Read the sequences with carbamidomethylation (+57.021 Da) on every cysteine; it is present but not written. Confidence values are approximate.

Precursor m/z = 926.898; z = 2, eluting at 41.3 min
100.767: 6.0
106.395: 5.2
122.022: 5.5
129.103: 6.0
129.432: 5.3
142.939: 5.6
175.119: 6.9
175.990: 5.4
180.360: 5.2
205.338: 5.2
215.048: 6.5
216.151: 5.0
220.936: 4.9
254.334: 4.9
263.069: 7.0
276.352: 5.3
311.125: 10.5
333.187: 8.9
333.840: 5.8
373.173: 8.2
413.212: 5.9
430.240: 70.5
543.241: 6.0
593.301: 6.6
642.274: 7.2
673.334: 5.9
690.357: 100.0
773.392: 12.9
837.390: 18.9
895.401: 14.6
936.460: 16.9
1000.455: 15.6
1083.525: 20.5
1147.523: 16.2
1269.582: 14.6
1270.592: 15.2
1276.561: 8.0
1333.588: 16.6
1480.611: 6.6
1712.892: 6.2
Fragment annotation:
175.119,y1+ +R
333.187,y3+ +GT
430.240,y4+ +P
593.301,y5+ +Y
690.357,y6+ +P
837.390,y7+ +M[+15.9949]
1000.455,y8+ +Y
1147.523,y9+ +F
1276.561,y10+ +E
1333.588,y11+ +G
1480.611,y12+ +M[+15.9949]
373.173,b4+
413.212,y4-NH3+
673.334,y6-NH3+
773.392,y7-CH4SO+
936.460,y8-CH4SO+
1083.525,y9-CH4SO+
1269.582,y11-CH4SO+
642.274,b7-CH4SO+
263.069,int DM[+15.9949]
1270.592,y11-CH4SO+ isotope
Best hit: LGSDM[+15.9949]GEFYM[+15.9949]PYPGTR
Assignment confidence: 99%
Modifications: oxidation on M5 and oxidation on M10
Molecular formula: C81H117N19O27S2
Share of listed intensity explained: 77%
Precursor neutral mass: 1851.781 Da
Stretches of unproven order: L1-D4, G14-T15

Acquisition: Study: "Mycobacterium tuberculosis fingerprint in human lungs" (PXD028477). Organisms in this study: Homo sapiens and Mycobacterium tuberculosis H37Rv. Sample details: material: exhaled breath condensate; extract: total protein, trypsin digest. The protease here was trypsin. The spectra were recorded on Q Exactive HF-X.